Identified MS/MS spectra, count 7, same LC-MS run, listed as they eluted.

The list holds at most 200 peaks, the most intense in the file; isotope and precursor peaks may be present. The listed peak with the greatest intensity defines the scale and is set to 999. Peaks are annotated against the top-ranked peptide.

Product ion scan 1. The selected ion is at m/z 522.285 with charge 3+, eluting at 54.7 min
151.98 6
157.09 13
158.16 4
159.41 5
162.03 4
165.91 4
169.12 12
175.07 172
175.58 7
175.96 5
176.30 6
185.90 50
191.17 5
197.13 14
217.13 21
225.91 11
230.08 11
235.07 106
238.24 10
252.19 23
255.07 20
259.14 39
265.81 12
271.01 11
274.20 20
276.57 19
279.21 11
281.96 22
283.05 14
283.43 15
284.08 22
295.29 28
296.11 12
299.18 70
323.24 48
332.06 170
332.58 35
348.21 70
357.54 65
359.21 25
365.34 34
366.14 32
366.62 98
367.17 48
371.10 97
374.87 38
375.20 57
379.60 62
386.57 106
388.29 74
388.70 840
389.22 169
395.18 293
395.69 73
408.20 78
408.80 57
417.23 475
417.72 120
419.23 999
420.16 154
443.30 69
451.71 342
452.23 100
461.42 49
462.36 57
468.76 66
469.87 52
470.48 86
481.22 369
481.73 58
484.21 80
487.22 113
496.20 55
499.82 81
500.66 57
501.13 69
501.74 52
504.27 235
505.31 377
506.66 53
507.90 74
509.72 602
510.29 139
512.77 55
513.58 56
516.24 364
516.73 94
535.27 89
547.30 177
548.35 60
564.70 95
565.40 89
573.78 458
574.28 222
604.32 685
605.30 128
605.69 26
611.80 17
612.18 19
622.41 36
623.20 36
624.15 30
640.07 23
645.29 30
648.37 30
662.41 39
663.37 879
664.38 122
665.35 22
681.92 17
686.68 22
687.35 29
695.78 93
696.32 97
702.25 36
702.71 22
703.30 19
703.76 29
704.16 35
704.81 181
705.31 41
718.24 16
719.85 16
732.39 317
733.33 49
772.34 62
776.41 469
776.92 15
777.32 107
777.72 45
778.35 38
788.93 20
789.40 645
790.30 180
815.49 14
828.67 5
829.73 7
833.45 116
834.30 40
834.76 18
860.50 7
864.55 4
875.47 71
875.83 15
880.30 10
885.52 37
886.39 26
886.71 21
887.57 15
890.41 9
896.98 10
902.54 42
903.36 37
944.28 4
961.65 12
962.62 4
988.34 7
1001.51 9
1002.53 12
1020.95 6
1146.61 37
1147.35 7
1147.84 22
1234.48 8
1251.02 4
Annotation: 175.07 y1 | 366.62 y6^2 | 388.70 b4^2 | 395.18 y7^2 | 417.23 b5^2 | 419.23 y3 | 420.16 y3 iso1 | 451.71 y8^2 | 481.22 b6^2 | 509.72 b7^2 | 535.27 b2 | 547.30 y4 | 548.35 y4 iso1 | 564.70 b8-18^2 | 573.78 b8^2 | 604.32 y5 | 605.30 y5 iso1 | 663.37 b3 | 664.38 b3 iso1 | 696.32 b10^2 | 732.39 y6 | 733.33 y6 iso1 | 776.41 b4 | 789.40 y7 | 790.30 y7 iso1 | 833.45 b5 | 834.30 b5 iso1 | 902.54 y8 | 1146.61 b8
Match: [TMTpro]-TEQIGQGQPFR (almost certain, 99%)
Calculated mass: 1563.8330 Da
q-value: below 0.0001
Neutral mass: 1563.833 Da

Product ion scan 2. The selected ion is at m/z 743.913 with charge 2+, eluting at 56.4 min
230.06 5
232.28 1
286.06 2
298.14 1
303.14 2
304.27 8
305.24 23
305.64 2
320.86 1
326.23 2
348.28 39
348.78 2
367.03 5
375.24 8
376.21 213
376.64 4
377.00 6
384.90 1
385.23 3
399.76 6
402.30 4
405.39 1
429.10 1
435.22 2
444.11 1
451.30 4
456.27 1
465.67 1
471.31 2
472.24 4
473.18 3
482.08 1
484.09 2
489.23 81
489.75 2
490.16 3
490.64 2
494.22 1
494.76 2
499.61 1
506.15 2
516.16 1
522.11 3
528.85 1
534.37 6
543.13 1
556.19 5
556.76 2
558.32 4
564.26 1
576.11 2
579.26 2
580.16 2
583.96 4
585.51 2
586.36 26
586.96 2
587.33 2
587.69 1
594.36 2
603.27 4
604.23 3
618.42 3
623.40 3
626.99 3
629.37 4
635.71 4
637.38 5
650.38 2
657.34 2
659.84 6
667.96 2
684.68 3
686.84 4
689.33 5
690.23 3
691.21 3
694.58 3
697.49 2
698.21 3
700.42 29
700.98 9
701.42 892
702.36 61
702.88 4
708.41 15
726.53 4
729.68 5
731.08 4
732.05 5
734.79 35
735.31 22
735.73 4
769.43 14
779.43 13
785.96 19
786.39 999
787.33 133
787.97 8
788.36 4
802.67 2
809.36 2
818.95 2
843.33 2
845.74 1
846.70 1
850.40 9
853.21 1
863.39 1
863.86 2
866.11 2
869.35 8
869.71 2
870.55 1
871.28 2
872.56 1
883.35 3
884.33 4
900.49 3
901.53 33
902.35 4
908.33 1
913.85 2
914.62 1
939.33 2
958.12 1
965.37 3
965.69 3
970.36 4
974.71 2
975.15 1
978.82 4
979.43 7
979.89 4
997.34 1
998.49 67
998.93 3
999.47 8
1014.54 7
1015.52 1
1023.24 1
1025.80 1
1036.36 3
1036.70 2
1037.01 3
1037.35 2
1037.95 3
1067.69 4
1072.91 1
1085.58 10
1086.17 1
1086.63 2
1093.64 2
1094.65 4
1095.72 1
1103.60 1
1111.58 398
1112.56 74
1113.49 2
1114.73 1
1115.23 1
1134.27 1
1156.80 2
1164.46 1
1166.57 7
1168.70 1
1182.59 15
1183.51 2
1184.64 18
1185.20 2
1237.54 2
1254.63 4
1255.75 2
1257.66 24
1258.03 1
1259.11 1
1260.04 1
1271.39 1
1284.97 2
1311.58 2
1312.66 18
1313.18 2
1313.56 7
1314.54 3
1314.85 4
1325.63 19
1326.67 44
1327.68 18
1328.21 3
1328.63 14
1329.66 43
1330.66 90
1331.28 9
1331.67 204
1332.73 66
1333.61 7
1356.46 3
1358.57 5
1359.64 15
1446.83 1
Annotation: 348.28 a1 | 376.21 b1 | 489.23 y4 | 586.36 b3 | 701.42 b4 | 702.36 b4 iso1 | 734.79 precursor-18^2 | 786.39 y7 | 787.33 y7 iso1 | 901.53 y8 | 902.35 y8 iso1 | 998.49 b7 | 1111.58 y10 | 1112.56 y10 iso1
Match: [TMTpro]-APLDPAESVQR (almost certain, 99%)
Calculated mass: 1485.8112 Da
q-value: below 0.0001
Neutral mass: 1485.811 Da

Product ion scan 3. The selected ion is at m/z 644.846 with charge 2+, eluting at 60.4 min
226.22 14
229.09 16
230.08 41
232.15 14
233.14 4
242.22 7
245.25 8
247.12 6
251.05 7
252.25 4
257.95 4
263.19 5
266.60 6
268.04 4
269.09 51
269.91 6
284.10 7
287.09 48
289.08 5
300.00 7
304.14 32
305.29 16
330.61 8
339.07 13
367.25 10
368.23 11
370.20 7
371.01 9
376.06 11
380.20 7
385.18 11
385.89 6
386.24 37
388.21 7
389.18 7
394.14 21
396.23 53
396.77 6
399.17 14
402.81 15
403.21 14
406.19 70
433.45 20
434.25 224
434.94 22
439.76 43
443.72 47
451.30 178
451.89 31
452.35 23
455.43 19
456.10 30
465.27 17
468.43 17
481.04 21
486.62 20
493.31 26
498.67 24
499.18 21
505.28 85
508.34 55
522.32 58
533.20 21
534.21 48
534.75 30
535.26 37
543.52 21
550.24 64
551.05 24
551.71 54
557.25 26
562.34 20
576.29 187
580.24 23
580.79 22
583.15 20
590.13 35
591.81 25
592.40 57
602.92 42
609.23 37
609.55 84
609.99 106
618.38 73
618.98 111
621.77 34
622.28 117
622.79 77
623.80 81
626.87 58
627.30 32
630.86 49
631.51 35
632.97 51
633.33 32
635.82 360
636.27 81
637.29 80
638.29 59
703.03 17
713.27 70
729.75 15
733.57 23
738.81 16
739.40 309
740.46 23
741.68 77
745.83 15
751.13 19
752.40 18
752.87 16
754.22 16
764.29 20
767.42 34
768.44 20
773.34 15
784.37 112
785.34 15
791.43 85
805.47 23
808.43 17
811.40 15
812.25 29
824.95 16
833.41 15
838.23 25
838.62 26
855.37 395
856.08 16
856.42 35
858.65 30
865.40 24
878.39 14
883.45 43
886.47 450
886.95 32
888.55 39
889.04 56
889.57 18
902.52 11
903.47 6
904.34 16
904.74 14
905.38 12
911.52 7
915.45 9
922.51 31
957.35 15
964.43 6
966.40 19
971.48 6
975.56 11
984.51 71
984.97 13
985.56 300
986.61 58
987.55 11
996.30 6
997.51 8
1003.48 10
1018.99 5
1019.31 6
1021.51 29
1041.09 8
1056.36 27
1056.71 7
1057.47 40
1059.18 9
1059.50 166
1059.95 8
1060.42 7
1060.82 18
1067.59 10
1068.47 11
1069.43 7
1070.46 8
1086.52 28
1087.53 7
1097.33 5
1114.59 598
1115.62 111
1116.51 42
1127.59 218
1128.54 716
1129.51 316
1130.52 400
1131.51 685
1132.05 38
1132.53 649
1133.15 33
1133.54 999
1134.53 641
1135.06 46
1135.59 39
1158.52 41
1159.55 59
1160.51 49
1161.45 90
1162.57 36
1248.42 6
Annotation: 287.09 y2-17 | 304.14 y2 | 386.24 y3-17 | 406.19 a1 | 434.25 b1 | 505.28 b2 | 550.24 y4 | 551.05 y4 iso1 | 576.29 b3 | 635.82 precursor-18^2 | 713.27 y5 | 739.40 b4 | 740.46 b4 iso1 | 767.42 y6-17 | 768.44 y6-17 iso1 | 784.37 y6 | 785.34 y6 iso1 | 855.37 y7 | 886.47 b5 | 985.56 b6 | 986.61 b6 iso1 | 1114.59 b7 | 1115.62 b7 iso1
Match: [TMTpro]-EAAYFVER (almost certain, 99%)
Calculated mass: 1287.6784 Da
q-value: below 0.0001
Neutral mass: 1287.677 Da

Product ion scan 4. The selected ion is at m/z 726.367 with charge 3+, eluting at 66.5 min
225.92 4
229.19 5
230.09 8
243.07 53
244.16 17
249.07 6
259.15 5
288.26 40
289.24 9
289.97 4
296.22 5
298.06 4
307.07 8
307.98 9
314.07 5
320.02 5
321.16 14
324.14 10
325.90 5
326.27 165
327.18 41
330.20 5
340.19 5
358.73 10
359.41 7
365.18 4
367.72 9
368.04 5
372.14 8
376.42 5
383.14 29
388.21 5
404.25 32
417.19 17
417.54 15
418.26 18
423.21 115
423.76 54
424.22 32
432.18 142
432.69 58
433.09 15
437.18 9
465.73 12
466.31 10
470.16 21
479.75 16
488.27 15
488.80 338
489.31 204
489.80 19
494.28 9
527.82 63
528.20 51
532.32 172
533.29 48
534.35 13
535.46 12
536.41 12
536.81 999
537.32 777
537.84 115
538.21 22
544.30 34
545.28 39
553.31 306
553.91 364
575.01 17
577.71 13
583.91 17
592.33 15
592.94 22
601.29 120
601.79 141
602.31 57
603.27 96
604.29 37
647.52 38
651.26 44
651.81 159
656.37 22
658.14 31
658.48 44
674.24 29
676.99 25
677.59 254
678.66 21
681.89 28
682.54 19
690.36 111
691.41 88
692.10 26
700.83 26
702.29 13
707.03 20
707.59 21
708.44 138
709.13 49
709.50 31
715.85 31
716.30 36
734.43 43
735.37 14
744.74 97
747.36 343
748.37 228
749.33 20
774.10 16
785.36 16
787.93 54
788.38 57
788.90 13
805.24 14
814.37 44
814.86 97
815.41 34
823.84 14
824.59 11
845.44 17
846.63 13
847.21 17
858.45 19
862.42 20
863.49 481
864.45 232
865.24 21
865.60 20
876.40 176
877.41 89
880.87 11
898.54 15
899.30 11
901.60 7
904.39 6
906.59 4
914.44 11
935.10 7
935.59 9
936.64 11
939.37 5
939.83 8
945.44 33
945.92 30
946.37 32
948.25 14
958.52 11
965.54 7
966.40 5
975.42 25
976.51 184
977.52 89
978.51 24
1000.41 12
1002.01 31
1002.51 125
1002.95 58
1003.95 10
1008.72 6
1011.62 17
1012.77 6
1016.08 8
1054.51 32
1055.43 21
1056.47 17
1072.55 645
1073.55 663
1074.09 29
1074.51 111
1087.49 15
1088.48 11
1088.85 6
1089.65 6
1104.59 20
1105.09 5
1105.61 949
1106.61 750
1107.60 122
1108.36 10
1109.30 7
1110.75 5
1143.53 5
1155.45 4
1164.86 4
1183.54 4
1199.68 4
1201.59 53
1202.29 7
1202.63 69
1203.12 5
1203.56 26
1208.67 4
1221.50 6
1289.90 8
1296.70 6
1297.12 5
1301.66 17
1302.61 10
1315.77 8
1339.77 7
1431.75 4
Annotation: 288.26 y2 | 404.25 b1 | 532.32 y4 or b2 | 536.81 y10^2 | 553.31 b7^2 | 601.29 y11^2 | 603.27 y5 | 604.29 y5 iso1 | 647.52 b3 | 651.81 b9^2 | 690.36 y6 | 715.85 b10^2 | 734.43 b4 | 735.37 b4 iso1 | 744.74 b11^2 | 747.36 y7 | 787.93 b12^2 | 863.49 b5 | 864.45 b5 iso1 | 876.40 y8 | 877.41 y8 iso1 | 945.44 b15^2 | 975.42 y9 | 976.51 b6 | 977.52 b6 iso1 | 1002.01 b16^2 | 1054.51 y10-18 | 1055.43 y10-18 iso1 | 1072.55 y10 | 1105.61 b7 | 1106.61 b7 iso1 | 1201.59 y11 | 1202.63 b8
Match: [TMTpro]-VQDSELEPVEGSADELR (almost certain, 99%)
Calculated mass: 2176.0820 Da
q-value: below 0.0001
Neutral mass: 2176.079 Da

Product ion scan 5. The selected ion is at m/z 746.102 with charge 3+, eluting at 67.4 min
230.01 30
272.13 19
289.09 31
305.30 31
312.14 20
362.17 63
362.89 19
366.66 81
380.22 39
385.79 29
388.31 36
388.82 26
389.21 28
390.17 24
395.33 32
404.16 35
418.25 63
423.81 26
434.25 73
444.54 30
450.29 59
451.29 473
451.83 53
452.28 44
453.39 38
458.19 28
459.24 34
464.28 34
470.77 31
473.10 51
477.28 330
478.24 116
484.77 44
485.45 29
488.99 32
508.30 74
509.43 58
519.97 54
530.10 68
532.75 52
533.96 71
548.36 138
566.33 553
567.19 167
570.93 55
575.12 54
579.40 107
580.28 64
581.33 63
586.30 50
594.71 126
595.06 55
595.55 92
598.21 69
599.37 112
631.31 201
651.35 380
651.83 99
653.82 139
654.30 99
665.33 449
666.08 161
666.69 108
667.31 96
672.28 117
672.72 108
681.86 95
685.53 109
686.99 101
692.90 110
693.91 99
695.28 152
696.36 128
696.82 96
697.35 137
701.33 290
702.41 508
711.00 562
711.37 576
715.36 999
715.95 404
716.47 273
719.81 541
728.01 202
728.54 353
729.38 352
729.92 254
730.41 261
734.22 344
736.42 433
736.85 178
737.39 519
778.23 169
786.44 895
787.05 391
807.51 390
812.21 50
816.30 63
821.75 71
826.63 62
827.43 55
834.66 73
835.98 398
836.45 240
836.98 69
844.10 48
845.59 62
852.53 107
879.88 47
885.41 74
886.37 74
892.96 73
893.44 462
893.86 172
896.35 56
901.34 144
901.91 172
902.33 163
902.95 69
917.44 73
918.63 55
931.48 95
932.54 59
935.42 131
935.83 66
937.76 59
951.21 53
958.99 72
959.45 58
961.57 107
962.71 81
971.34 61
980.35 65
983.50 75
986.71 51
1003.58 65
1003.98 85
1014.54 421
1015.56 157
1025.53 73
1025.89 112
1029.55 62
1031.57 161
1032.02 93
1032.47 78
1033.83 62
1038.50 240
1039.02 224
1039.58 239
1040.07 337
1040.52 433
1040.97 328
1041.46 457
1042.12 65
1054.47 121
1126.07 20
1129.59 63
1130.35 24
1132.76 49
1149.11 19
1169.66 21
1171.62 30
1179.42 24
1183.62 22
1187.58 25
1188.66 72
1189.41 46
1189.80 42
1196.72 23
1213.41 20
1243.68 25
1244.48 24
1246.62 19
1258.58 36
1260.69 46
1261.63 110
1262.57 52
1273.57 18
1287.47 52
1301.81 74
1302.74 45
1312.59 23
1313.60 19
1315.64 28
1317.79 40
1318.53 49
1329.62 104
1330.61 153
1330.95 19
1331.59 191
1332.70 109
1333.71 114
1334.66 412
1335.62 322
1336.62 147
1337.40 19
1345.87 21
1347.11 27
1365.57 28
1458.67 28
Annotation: 366.66 b4^2 | 451.29 y1 | 548.36 y2-18 | 566.33 y2 | 567.19 y2 iso1 | 594.71 b9^2 | 651.35 b10^2 | 665.33 y3 | 736.42 y4 | 786.44 b13^2 | 807.51 y5 | 835.98 b14^2 | 893.44 b15^2 | 931.48 y15^2 | 935.42 y6 | 1003.58 b7 | 1031.57 y7-17 | 1188.66 b9 | 1301.81 b10 | 1302.74 b10 iso1 | 1334.66 y10 | 1335.62 y10 iso1
Match: [TMTpro]-ARAEGLTGQLQAAVDK[TMTpro] (almost certain, 99%)
Calculated mass: 2235.2832 Da
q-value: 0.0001
Neutral mass: 2235.284 Da

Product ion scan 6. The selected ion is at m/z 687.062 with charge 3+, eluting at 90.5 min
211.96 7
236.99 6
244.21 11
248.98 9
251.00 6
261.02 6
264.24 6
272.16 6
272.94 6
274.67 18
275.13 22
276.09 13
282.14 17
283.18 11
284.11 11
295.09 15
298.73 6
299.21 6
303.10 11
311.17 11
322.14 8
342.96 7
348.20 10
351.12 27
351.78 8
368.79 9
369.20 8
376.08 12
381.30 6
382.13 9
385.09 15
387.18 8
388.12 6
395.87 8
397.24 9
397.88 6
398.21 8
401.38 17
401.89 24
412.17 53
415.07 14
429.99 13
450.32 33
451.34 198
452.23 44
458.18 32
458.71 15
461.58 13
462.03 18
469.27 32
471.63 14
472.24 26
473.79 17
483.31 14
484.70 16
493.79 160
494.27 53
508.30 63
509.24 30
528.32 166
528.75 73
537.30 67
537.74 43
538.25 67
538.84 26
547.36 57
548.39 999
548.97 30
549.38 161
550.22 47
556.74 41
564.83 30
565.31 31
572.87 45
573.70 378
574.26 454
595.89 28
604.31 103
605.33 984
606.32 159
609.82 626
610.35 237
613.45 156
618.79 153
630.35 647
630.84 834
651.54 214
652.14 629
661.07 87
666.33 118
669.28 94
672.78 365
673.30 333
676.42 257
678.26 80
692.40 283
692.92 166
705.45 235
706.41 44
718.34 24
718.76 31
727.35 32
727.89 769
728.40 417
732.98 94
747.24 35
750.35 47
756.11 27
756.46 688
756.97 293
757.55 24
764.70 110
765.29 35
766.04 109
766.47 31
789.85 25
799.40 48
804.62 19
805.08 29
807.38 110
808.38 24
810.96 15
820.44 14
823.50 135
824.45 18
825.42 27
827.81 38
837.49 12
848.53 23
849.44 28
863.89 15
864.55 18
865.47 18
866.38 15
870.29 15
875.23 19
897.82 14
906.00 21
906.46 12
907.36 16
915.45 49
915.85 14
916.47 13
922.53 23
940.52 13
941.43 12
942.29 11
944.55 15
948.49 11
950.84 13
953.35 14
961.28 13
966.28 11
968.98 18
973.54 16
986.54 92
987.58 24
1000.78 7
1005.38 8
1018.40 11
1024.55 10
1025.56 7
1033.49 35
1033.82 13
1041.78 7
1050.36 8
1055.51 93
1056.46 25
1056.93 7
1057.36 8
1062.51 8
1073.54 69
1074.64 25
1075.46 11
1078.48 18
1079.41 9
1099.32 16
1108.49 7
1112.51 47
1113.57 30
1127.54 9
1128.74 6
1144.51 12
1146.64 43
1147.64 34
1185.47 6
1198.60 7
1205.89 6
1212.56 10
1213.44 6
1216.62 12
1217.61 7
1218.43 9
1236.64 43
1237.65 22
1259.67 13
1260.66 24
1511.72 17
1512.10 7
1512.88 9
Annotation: 451.34 y1 | 452.23 y1 iso1 | 493.79 b7^2 or y6^2 | 528.32 b8-18^2 or y7-18^2 | 548.39 y2 | 572.87 y8^2 | 574.26 b3-18 | 605.33 y3 | 606.32 y3 iso1 | 609.82 b9-18^2 | 618.79 b9^2 | 676.42 y4 | 678.26 y10^2 | 692.40 b10^2 | 705.45 b4 | 706.41 b4 iso1 | 727.89 b11^2 | 756.46 b12^2 | 823.50 y5 | 824.45 y5 iso1 | 986.54 y6 | 987.58 y6 iso1 | 1236.64 b9 | 1237.65 b9 iso1
Match: [TMTpro]-ETGLPLASYFAGPK[TMTpro] (almost certain, 99%)
Calculated mass: 2058.1647 Da
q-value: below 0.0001
Neutral mass: 2058.164 Da

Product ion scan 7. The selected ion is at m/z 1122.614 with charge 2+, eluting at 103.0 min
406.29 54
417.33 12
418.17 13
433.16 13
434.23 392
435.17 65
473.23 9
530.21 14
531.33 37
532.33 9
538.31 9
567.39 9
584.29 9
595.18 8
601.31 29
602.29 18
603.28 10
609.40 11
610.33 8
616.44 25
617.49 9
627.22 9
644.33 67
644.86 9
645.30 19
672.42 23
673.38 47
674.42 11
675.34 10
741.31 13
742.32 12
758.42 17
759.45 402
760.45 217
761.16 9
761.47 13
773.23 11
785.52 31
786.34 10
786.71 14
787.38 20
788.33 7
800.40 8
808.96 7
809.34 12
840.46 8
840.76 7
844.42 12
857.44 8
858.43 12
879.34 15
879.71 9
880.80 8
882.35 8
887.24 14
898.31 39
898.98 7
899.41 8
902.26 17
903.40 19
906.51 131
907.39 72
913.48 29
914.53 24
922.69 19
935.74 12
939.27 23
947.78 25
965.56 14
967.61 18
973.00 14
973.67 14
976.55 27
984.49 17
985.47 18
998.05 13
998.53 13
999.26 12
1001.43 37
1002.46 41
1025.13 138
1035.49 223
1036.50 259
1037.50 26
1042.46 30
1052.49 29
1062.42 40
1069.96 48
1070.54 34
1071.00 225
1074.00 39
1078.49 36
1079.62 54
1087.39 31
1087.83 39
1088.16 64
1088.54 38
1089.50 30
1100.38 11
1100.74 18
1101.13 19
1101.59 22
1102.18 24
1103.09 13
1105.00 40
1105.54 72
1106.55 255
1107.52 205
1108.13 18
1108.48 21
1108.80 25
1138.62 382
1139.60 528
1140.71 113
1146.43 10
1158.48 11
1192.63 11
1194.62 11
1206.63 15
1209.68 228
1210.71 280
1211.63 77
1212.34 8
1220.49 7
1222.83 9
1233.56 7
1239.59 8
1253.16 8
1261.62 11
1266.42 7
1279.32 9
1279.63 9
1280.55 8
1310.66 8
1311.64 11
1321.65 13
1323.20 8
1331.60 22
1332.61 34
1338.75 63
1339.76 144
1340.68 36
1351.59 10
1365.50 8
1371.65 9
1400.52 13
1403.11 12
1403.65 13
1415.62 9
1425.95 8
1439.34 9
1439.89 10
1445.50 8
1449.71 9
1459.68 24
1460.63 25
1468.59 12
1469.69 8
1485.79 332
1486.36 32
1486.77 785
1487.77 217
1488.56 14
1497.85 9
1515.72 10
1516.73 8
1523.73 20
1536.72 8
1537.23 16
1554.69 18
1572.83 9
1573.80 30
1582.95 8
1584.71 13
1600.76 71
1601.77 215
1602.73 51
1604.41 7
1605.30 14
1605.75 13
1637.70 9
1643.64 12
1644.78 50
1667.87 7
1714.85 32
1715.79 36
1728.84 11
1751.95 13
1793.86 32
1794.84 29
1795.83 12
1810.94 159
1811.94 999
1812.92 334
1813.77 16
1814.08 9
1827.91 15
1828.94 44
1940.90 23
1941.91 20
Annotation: 406.29 a1 | 434.23 b1 | 435.17 b1 iso1 | 531.33 b2 | 532.33 b2 iso1 | 601.31 y5 | 616.44 a3 | 644.33 b3 | 672.42 y6 | 759.45 b4 | 760.45 b4 iso1 | 785.52 y7 | 786.34 y7 iso1 | 906.51 b5 | 907.39 b5 iso1 | 913.48 y8 | 1035.49 b6 | 1078.49 a7 | 1088.54 b7-18 | 1106.55 b7 | 1107.52 b7 iso1 | 1138.62 y11 | 1209.68 y12 | 1331.60 b10 | 1338.75 y13 | 1459.68 b11 | 1460.63 b11 iso1 | 1485.79 y14 | 1600.76 y15 | 1714.85 b14 | 1715.79 b14 iso1 | 1793.86 y17-17 | 1794.84 y17-17 iso1 | 1810.94 y17
Match: [TMTpro]-EPIDFEAPGAQLAALLER (almost certain, 99%)
Calculated mass: 2243.2122 Da
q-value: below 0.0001
Neutral mass: 2243.213 Da

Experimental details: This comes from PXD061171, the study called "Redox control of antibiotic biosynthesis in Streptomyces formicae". The sample analysed here came from Streptomyces formicae. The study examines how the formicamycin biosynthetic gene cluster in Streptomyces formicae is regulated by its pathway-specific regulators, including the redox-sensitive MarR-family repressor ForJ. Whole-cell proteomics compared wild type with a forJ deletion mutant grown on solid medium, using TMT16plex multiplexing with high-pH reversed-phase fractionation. Proteins were cut into peptides with trypsin. Tandem mass spectra were obtained on Orbitrap Eclipse by means of CID fragmentation. Fragment m/z values are accurate only to about 0.5.